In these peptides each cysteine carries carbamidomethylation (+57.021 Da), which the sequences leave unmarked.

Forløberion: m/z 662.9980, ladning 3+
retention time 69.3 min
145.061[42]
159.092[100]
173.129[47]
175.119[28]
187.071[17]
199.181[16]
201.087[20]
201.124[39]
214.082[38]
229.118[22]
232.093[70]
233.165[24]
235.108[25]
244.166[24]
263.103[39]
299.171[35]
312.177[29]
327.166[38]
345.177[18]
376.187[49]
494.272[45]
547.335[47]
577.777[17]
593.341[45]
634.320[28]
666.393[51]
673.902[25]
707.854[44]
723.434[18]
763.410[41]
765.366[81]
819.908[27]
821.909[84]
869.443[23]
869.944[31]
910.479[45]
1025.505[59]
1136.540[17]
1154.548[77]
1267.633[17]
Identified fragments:
244.166	y2
547.335	y4
763.410	y6
910.479	y7
1025.505	y8
1154.548	y9
577.777	y9²⁺
1267.633	y10
634.320	y10²⁺
707.854	y11²⁺
765.366	y12²⁺
821.909	y13²⁺
145.061	b2
232.093	b3
345.177	b4
1136.540	y9-H2O
869.443	y14-H2O²⁺
869.944	y14-NH3²⁺
214.082	b3-H2O
327.166	b4-H2O
173.129	int SL-CO
201.124	int SL
229.118	int LD
235.108	int DF-CO
263.103	int DF
376.187	int LDF
Likeliest peptide: SGSLLDFIEDFTN(deam)RFPK
Confidence: very high, 99%
Modifications: deamidation on N13 | Molecular formula: C91H135N21O29 | Share of listed intensity explained: 69% | From protein: NADH-quinone oxidoreductase subunit D (nuoD, Q0KCS7) | Location: 189-205 | Species: Cupriavidus necator

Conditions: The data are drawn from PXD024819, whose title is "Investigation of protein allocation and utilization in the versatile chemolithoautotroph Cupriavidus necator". Species of origin: Cupriavidus necator H16. Conditions of this sample: strain: H16 (DSM 428); genome: GCA_000009285.2; material: whole cells; setting: chemostat steady state; medium: minimal medium, ammonium limitation (fructose carbon source); dilution rate: 0.20 per hour. Proteolysis was carried out with trypsin. The spectra come from Q Exactive HF, and fragmentation was by HCD.